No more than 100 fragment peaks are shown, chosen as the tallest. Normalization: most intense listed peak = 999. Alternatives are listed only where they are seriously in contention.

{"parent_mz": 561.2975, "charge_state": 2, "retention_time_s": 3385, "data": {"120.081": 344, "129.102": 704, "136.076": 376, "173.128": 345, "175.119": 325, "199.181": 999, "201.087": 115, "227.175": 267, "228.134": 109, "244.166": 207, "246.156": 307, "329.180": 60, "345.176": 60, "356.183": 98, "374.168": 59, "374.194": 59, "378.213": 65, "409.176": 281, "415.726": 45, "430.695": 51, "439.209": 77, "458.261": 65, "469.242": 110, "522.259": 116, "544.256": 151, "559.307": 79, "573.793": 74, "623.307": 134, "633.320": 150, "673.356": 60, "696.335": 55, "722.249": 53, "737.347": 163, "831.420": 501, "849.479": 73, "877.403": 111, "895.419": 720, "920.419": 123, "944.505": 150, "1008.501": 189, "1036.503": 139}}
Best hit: ILGTNTIM[Oxidation]DK - confident
Modified residues: oxidation on M8
Precursor mass error: +0.6 ppm
Share of listed intensity explained: 59%
Bond coverage: 6 of 9
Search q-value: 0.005
Neutral mass: 1120.580 Da
Cleavage: one end was not made by the enzyme
Residues whose order the peaks leave open: G3-T4, M8-K10
Matched peaks: y3 (409.176) | y4 (522.259) | y5 (623.307) | y6 (737.347) | y8 (895.419) | y9 (1008.501) | b2 (227.175) | y1-18 (129.102) | y3-64 (345.176) | y4-64 (458.261) | y5-64 (559.307) | y6-64 (673.356) | y8-64 (831.420) | y8-18 (877.403) | y8-18^2+ (439.209) | y9-64 (944.505) | a2 (199.181) | internal-NTI (329.180) | internal-GTNT (374.168)

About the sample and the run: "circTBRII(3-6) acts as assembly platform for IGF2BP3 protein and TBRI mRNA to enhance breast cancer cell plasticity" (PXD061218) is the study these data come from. Species of origin: Homo sapiens. Sample details: strain: MDA-MB-231; material: cell lysate; extract: RNA pull-down with biotinylated antisense probe, on-bead tryptic digest. The protease here was trypsin. The measurements used Orbitrap Exploris 480 as the mass spectrometer and HCD for fragmentation.